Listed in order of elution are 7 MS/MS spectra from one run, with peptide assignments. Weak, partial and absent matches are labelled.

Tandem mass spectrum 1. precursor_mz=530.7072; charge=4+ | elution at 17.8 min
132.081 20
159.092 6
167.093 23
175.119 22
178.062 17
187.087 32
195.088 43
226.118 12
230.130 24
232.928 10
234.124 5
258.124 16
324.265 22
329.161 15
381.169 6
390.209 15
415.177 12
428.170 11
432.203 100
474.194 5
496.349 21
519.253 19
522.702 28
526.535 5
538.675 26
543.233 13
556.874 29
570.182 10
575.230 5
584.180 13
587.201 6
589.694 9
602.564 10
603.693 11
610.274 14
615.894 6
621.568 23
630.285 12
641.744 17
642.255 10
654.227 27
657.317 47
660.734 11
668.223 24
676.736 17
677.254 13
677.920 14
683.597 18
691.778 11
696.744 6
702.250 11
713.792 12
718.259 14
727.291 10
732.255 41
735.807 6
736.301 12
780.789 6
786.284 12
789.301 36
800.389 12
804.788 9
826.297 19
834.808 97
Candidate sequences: {"AWGHPC[+57.0215]EMC[+57.0215]PAQPQPC[+57.0215]R, carrying a calcium ion in place of two protons (+37.947 Da) at an undetermined site": "90%"}
Ion assignments:
132.081 20 ?
159.092 6 immonium W
167.093 23 GH-CO internal
175.119 22 y1
178.062 17 ?
187.087 32 ?
195.088 43 GH internal
226.118 12 QP internal
230.130 24 a2
232.928 10 ?
234.124 5 ?
258.124 16 b2
324.265 22 ?
329.161 15 y5(2+)
381.169 6 WGH internal
390.209 15 ?
415.177 12 y3-NH3
428.170 11 ?
432.203 100 y3
474.194 5 ?
496.349 21 ?
519.253 19 ?
522.702 28 ?
526.535 5 ?
538.675 26 ?
543.233 13 y4-NH3
556.874 29 ?
570.182 10 ?
575.230 5 ?
584.180 13 b9(2+)
587.201 6 ?
589.694 9 ?
602.564 10 y14(3+)
603.693 11 ?
610.274 14 ?
615.894 6 ?
621.568 23 y15(3+)
630.285 12 ?
641.744 17 ?
642.255 10 ?
654.227 27 ?
657.317 47 y5
660.734 11 ?
668.223 24 b11(2+)
676.736 17 ?
677.254 13 ?
677.920 14 ?
683.597 18 y16(3+)
691.778 11 ?
696.744 6 ?
702.250 11 ?
713.792 12 ?
718.259 14 ?
727.291 10 ?
732.255 41 b12(2+)
735.807 6 ?
736.301 12 ?
780.789 6 b13(2+)
786.284 12 y12(2+)
789.301 36 ?
800.389 12 ?
804.788 9 ?
826.297 19 y13-NH3(2+)
834.808 97 y13(2+)

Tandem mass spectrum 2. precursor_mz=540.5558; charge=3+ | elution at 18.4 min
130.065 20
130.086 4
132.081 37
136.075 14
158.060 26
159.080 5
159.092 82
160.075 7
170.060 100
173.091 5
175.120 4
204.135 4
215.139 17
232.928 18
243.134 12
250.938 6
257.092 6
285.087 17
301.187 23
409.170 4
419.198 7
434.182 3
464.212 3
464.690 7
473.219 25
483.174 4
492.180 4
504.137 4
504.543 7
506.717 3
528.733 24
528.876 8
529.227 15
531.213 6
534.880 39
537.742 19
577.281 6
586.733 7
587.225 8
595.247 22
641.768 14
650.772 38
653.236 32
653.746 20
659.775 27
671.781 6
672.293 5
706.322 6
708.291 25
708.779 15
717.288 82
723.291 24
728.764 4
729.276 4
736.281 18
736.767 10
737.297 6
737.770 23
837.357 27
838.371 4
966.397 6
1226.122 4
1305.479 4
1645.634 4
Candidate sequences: {"WDEDEC[+57.0215]IHPVPGK with a calcium ion in place of two protons (+37.947 Da) (unlocalised)": "90%"}
Ion assignments:
130.065 20 ?
130.086 4 y1-NH3
132.081 37 ?
136.075 14 ?
158.060 26 ?
159.080 5 ?
159.092 82 immonium W
160.075 7 ?
170.060 100 ?
173.091 5 ?
175.120 4 ?
204.135 4 y2
215.139 17 ?
232.928 18 ?
243.134 12 ?
250.938 6 ?
257.092 6 ?
285.087 17 ?
301.187 23 y3
409.170 4 ?
419.198 7 ?
434.182 3 ?
464.212 3 ?
464.690 7 ?
473.219 25 ?
483.174 4 ?
492.180 4 ?
504.137 4 ?
504.543 7 ?
506.717 3 ?
528.733 24 y9-H2O(2+)
528.876 8 ?
529.227 15 y9-NH3(2+)
531.213 6 ?
534.880 39 precursor-NH3(3+)
537.742 19 y9(2+)
577.281 6 ?
586.733 7 y10-NH3(2+)
587.225 8 ?
595.247 22 y10(2+)
641.768 14 ?
650.772 38 y11-H2O(2+)
653.236 32 ?
653.746 20 ?
659.775 27 y11(2+)
671.781 6 ?
672.293 5 ?
706.322 6 ?
708.291 25 y12-H2O(2+)
708.779 15 y12-NH3(2+)
717.288 82 y12(2+)
723.291 24 ?
728.764 4 ?
729.276 4 ?
736.281 18 ?
736.767 10 ?
737.297 6 ?
737.770 23 ?
837.357 27 ?
838.371 4 ?
966.397 6 ?
1226.122 4 ?
1305.479 4 ?
1645.634 4 ?

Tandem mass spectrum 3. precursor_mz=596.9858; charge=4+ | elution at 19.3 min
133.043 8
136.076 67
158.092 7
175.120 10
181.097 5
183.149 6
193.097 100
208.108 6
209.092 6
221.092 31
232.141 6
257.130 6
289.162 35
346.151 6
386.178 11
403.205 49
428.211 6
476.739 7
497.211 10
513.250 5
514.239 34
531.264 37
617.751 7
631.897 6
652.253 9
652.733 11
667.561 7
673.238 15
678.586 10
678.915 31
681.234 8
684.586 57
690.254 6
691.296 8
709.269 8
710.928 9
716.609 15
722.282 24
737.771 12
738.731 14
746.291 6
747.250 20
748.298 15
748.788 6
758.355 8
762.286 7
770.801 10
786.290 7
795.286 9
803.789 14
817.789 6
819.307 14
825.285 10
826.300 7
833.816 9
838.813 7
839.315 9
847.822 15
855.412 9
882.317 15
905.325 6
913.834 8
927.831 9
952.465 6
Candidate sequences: {"GYIGTYC[+57.0215]GQPVC[+57.0215]ENGC[+57.0215]QNGGR, carrying a calcium ion in place of two protons (+37.947 Da) at an undetermined site": "40%", "something unlisted": "60%"}
Ion assignments:
133.043 8 immonium C(cam)
136.076 67 immonium Y
158.092 7 y1-NH3
175.120 10 y1
181.097 5 ?
183.149 6 ?
193.097 100 a2
208.108 6 ?
209.092 6 ?
221.092 31 b2
232.141 6 y2
257.130 6 ?
289.162 35 y3
346.151 6 y6(2+)
386.178 11 y4-NH3
403.205 49 y4
428.211 6 ?
476.739 7 ?
497.211 10 ?
513.250 5 ?
514.239 34 y5-NH3
531.264 37 y5
617.751 7 ?
631.897 6 ?
652.253 9 ?
652.733 11 ?
667.561 7 ?
673.238 15 ?
678.586 10 ?
678.915 31 ?
681.234 8 ?
684.586 57 ?
690.254 6 ?
691.296 8 y6
709.269 8 ?
710.928 9 ?
716.609 15 ?
722.282 24 ?
737.771 12 ?
738.731 14 ?
746.291 6 ?
747.250 20 ?
748.298 15 ?
748.788 6 ?
758.355 8 ?
762.286 7 ?
770.801 10 ?
786.290 7 ?
795.286 9 ?
803.789 14 ?
817.789 6 ?
819.307 14 ?
825.285 10 ?
826.300 7 ?
833.816 9 ?
838.813 7 ?
839.315 9 ?
847.822 15 ?
855.412 9 ?
882.317 15 ?
905.325 6 ?
913.834 8 ?
927.831 9 ?
952.465 6 ?

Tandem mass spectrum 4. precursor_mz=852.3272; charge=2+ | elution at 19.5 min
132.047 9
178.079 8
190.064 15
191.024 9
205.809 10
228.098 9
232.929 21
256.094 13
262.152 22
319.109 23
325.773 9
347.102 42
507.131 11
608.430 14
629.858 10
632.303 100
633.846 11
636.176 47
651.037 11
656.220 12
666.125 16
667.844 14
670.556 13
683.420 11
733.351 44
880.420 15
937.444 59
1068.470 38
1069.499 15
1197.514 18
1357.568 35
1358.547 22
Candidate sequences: {"[+57.0215]-C[+57.0215]EC[+57.0215]EMGFTPASDSR": "70%", "something unlisted": "30%"}
Ion assignments:
132.047 9 ?
178.079 8 ?
190.064 15 a1
191.024 9 ?
205.809 10 ?
228.098 9 ?
232.929 21 ?
256.094 13 ?
262.152 22 y2
319.109 23 a2
325.773 9 ?
347.102 42 b2
507.131 11 b3
608.430 14 ?
629.858 10 ?
632.303 100 y6
633.846 11 ?
636.176 47 b4
651.037 11 ?
656.220 12 ?
666.125 16 ?
667.844 14 ?
670.556 13 ?
683.420 11 ?
733.351 44 y7
880.420 15 y8
937.444 59 y9
1068.470 38 y10
1069.499 15 ?
1197.514 18 y11
1357.568 35 y12
1358.547 22 ?

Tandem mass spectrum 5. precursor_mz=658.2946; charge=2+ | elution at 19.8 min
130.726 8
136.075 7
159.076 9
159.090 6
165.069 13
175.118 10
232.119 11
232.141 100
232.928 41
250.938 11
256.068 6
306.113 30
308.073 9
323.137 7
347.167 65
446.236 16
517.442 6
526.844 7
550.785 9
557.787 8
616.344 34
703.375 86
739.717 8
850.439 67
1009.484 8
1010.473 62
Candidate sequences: {"TGM[+15.9949]C[+57.0215]FSGLVN[+0.9840]GR": "99%"}
Backbone bonds with an ion: 9 of 11
Ion assignments:
130.726 8 ?
136.075 7 ?
159.076 9 b2
159.090 6 ?
165.069 13 ?
175.118 10 y1
232.119 11 ?
232.141 100 y2
232.928 41 ?
250.938 11 ?
256.068 6 ?
306.113 30 b3
308.073 9 M[+15.9949]C[+57.0215] internal
323.137 7 ?
347.167 65 y3
446.236 16 y4
517.442 6 ?
526.844 7 ?
550.785 9 ?
557.787 8 ?
616.344 34 y6
703.375 86 y7
739.717 8 ?
850.439 67 y8
1009.484 8 ?
1010.473 62 y9

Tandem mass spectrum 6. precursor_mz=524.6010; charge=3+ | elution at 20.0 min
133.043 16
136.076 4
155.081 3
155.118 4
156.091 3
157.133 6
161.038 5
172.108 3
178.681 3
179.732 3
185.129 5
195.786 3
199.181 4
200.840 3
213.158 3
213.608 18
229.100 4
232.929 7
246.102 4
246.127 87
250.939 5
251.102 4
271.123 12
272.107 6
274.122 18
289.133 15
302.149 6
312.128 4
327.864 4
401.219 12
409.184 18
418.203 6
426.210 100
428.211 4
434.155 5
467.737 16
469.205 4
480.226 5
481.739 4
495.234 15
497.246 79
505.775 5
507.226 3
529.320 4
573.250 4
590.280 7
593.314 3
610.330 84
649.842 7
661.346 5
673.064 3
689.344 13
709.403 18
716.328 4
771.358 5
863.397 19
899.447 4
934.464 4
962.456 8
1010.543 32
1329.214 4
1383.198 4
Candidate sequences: {"C[+57.0215]IC[+57.0215]KPGFVLAPN[-17.0265]GR": "70%", "something unlisted": "30%"}
Ion assignments:
133.043 16 a1
136.076 4 ?
155.081 3 PG internal
155.118 4 ?
156.091 3 ?
157.133 6 LA-CO internal
161.038 5 ?
172.108 3 ?
178.681 3 ?
179.732 3 ?
185.129 5 LA internal
195.786 3 ?
199.181 4 ?
200.840 3 ?
213.158 3 VL internal
213.608 18 y4(2+)
229.100 4 ?
232.929 7 ?
246.102 4 ?
246.127 87 a2
250.939 5 ?
251.102 4 ?
271.123 12 ?
272.107 6 ?
274.122 18 b2
289.133 15 C[+57.0215]K internal
302.149 6 PGF internal
312.128 4 y3-NH3
327.864 4 ?
401.219 12 PGFV internal
409.184 18 y4-NH3
418.203 6 ?
426.210 100 y4
428.211 4 ?
434.155 5 b3
467.737 16 ?
469.205 4 ?
480.226 5 y5-NH3
481.739 4 b8(2+)
495.234 15 ?
497.246 79 y5
505.775 5 y10(2+)
507.226 3 ?
529.320 4 ?
573.250 4 ?
590.280 7 ?
593.314 3 y6-NH3
610.330 84 y6
649.842 7 y12(2+)
661.346 5 ?
673.064 3 ?
689.344 13 ?
709.403 18 y7
716.328 4 b6
771.358 5 ?
863.397 19 b7
899.447 4 ?
934.464 4 a8
962.456 8 b8
1010.543 32 y10
1329.214 4 ?
1383.198 4 ?

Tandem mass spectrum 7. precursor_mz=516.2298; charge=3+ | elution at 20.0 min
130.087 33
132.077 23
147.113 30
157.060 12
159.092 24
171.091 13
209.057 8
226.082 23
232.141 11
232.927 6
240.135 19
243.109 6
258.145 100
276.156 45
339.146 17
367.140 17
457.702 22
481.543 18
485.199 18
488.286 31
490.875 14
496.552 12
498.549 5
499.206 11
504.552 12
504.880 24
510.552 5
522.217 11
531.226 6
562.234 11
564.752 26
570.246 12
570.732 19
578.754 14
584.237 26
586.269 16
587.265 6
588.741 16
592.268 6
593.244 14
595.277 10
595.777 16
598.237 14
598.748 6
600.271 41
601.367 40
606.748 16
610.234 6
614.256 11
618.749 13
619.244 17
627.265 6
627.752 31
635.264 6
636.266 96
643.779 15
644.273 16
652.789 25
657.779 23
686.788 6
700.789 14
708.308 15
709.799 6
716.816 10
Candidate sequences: {"NQDATVYVGGLDEK + a calcium ion in place of two protons (+37.947 Da) (site open)": "40%", "something unlisted": "60%"}
Ion assignments:
130.087 33 y1-NH3
132.077 23 ?
147.113 30 y1
157.060 12 ?
159.092 24 ?
171.091 13 ?
209.057 8 ?
226.082 23 b2-NH3
232.141 11 ?
232.927 6 ?
240.135 19 ?
243.109 6 b2
258.145 100 y2-H2O
276.156 45 y2
339.146 17 ?
367.140 17 ?
457.702 22 ?
481.543 18 ?
485.199 18 ?
488.286 31 ?
490.875 14 ?
496.552 12 ?
498.549 5 ?
499.206 11 ?
504.552 12 ?
504.880 24 ?
510.552 5 precursor-NH3(3+)
522.217 11 ?
531.226 6 ?
562.234 11 ?
564.752 26 ?
570.246 12 ?
570.732 19 ?
578.754 14 ?
584.237 26 ?
586.269 16 y11-H2O(2+)
587.265 6 ?
588.741 16 ?
592.268 6 ?
593.244 14 ?
595.277 10 y11(2+)
595.777 16 ?
598.237 14 ?
598.748 6 ?
600.271 41 ?
601.367 40 ?
606.748 16 ?
610.234 6 ?
614.256 11 ?
618.749 13 ?
619.244 17 ?
627.265 6 ?
627.752 31 ?
635.264 6 ?
636.266 96 ?
643.779 15 y12-H2O(2+)
644.273 16 y12-NH3(2+)
652.789 25 y12(2+)
657.779 23 ?
686.788 6 ?
700.789 14 ?
708.308 15 y13-NH3(2+)
709.799 6 ?
716.816 10 y13(2+)

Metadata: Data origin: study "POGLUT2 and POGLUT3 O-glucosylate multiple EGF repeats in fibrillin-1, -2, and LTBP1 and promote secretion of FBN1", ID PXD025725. Sampled organism(s): Homo sapiens. Recorded for this sample: strain: HEK293T; material: recombinant protein purified from conditioned medium; genotype: wild type; protein: FBN2 N-terminal fragment. Protein cleavage by trypsin. The spectra come from Q Exactive, and fragmentation was by HCD.